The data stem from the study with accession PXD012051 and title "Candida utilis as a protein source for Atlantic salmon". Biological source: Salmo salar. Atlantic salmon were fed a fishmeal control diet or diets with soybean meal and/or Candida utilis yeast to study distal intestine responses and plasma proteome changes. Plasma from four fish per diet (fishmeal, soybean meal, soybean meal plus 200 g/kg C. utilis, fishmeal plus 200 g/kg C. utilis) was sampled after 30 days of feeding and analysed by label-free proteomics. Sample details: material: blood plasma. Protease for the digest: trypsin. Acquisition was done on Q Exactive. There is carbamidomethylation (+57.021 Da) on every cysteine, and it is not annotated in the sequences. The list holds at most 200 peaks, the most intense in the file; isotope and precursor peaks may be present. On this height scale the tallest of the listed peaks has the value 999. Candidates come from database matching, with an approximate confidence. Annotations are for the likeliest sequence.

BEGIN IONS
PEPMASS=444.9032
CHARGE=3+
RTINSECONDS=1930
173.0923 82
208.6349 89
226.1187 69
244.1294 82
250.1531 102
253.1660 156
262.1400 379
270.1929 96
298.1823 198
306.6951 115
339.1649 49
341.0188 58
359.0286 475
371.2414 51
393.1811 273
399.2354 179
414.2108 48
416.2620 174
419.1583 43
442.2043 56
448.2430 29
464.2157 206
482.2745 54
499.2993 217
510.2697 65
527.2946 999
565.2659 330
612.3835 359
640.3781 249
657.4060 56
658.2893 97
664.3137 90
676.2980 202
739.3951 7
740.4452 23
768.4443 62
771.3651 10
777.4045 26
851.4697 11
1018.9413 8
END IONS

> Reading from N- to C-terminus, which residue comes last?
K = lysine.

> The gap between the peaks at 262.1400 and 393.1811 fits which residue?
The observed gap, 131.0411, agrees with the residue mass of methionine (M), 131.0405.

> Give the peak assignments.
y2 +DK 262.1400, y3 +M 393.1811, y4 +A 464.2157, y5 +T 565.2659, b2 +IR 270.1929, b3 +E 399.2354, b4 +Q 527.2946, b5 +L 640.3781, b6 +Q 768.4443, y2-H2O 244.1294, y6-NH3 676.2980, b2-NH3 253.1660, b4-NH3 510.2697, b7-H2O 851.4697, a3 371.2414, a4 499.2993, a5 612.3835, a6 740.4452, internal-TA 173.0923, internal-REQ 414.2108, internal-TAMD 419.1583

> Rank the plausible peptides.
IREQLQTAMDK (0.99)

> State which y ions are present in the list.
y2, y3, y4 and y5.

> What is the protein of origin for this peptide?
Apolipoprotein Eb (LOC106605689, A0A1S3RXT3), residues 300 to 310 (not unique: other genes encoding it, 1).

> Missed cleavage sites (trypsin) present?
1; cleavage was missed after R2.

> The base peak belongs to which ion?
Peak m/z 527.2946 -> b4: the first 4 residues (IREQ), charge 1+.